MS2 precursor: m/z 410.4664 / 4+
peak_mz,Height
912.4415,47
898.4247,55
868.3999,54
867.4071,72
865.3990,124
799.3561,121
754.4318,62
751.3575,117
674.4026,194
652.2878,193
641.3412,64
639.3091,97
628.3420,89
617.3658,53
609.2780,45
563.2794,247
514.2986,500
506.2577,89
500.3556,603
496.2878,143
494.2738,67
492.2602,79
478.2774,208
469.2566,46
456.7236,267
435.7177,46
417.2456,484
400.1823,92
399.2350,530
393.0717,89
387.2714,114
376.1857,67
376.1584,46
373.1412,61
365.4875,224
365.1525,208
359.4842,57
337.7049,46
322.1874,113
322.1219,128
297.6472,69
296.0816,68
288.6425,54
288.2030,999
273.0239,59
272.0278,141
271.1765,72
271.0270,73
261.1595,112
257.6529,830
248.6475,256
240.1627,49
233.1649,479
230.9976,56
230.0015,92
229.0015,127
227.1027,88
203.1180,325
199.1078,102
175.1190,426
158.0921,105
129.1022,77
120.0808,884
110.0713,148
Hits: unassigned

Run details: Digestion protease: trypsin. Source instrument: Orbitrap Ascend.